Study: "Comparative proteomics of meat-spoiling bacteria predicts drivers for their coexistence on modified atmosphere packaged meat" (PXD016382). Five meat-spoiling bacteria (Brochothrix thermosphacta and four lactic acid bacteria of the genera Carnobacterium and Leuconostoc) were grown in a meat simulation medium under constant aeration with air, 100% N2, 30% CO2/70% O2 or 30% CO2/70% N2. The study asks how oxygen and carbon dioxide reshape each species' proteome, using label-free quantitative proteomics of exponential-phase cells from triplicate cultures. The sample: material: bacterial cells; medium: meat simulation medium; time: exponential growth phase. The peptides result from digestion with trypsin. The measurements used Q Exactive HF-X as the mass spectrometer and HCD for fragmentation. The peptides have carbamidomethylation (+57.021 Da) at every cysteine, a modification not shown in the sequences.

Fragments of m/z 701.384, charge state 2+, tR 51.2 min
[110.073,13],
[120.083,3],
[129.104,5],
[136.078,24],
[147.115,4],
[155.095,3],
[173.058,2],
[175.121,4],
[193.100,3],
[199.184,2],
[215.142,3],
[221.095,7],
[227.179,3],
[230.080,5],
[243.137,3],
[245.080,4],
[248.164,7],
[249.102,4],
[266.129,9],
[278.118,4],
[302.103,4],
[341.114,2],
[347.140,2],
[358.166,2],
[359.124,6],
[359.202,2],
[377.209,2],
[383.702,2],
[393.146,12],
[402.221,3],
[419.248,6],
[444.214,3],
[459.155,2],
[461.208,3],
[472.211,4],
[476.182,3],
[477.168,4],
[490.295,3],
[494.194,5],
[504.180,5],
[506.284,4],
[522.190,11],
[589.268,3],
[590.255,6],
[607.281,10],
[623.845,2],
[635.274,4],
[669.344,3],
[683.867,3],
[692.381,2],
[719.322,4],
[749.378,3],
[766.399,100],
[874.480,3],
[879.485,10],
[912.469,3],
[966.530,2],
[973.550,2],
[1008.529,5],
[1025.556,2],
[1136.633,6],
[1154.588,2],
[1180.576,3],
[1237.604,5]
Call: HQGLFDTIIETK
P(correct): 0.99
Modifications: none; Molecular formula: C63H100N16O20; Monoisotopic mass: 1400.7300 Da; Matched intensity: 19%; Backbone bonds with an ion: 6 of 11; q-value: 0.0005; Protein match: ATP synthase subunit alpha (atpA, A0A1D2K0N9); Residues the ladder does not order: H1-Q2, G3-L4, F5-I8
Ions assigned:
110.073 → Imm-H
120.083 → Imm-F
129.104 → y1-H2O+
147.115 → y1+
248.164 → y2+
249.102 → b2-NH3+
266.129 → b2+
359.202 → y3-H2O+
377.209 → y3+
490.295 → y4+
623.845 → y11-H2O++
692.381 → precursor-H2O++
912.469 → b8+
966.530 → y8+
1008.529 → b9-NH3+
1025.556 → b9+
1136.633 → y10+